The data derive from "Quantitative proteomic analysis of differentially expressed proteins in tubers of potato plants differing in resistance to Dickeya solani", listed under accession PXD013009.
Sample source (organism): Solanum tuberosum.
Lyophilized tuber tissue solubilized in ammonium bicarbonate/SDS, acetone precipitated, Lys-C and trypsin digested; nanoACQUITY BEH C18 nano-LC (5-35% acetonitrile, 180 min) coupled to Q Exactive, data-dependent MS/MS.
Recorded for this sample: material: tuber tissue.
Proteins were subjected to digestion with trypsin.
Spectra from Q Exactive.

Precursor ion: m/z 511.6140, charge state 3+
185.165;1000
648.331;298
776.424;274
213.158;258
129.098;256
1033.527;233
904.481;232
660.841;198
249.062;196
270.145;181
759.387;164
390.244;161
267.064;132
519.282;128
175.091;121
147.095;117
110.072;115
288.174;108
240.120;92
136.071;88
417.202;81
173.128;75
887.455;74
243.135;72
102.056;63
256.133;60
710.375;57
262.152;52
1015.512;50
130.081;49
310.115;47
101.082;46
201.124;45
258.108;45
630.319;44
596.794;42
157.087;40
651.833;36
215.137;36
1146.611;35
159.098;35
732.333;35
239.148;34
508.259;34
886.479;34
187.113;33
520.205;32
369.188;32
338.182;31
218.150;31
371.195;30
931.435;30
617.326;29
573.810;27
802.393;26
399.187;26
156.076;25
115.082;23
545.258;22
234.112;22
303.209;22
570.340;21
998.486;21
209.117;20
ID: IVSSIEQKEESRK
Chance of being right: 99%
PTMs: none
Chemical formula: C64H113N19O24
Monoisotopic mass: 1531.8206 Da
Mass error: -0.3 ppm
Share of listed intensity explained: 60%
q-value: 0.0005
Neutral mass: 1531.820 Da
Matched peaks: {"a_2": 185.165, "y_5": 648.331, "y_6": 776.424, "b_2": 213.158, "y_8": 1033.527, "y_7": 904.481, "y_11^2+": 660.841, "y_3": 390.244, "y_4": 519.282, "internal SI-28": 173.128, "y_7-17": 887.455, "internal IE": 243.135, "imm. E": 102.056, "y_12^2+": 710.375, "y_8-18": 1015.512, "internal SI": 201.124, "internal EQ": 258.108, "y_5-18": 630.319, "y_11-18^2+": 651.833, "internal IE-28": 215.137, "y_9": 1146.611, "y_8-18^2+": 508.259, "y_7-18": 886.479, "y_3-17^2+": 187.113, "internal IEQ": 371.195, "y_10^2+": 617.326, "y_9^2+": 573.810, "y_2": 303.209}